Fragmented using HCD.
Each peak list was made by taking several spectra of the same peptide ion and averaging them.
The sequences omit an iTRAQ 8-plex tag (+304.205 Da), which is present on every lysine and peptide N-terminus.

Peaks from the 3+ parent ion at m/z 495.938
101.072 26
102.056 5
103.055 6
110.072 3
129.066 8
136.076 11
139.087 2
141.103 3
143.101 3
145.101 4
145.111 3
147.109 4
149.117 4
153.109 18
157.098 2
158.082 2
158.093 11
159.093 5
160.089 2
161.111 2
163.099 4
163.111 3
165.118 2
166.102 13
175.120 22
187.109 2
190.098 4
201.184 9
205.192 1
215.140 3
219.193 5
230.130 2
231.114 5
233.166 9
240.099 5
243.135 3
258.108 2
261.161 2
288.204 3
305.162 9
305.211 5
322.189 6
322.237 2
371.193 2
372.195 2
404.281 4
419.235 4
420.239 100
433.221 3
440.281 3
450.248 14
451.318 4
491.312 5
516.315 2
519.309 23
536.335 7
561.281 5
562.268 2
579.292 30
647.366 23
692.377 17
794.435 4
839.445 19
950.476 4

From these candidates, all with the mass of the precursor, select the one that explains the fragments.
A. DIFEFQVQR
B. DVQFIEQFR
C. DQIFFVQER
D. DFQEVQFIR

Option B: DVQFIEQFR.

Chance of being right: 0.99
Fragment annotation: 101.072: imm. Q, 102.056: imm. E, 158.093: y1-NH3, 175.120: y1, 215.140: int. IE-CO, 233.166: int. FI-CO, 240.099: int. EQ-H2O, 243.135: int. IE, 258.108: int. EQ, 261.161: int. FI, 305.162: y2-NH3, 305.211: intact tag, 322.189: y2, 371.193: int. IEQ, 420.239: b1, 433.221: y3-NH3, 450.248: y3, 491.312: a2, 519.309: b2, 561.281: y4-H2O, 562.268: y4-NH3, 579.292: y4, 647.366: b3, 692.377: y5, 794.435: b4, 839.445: y6, 950.476: y7-NH3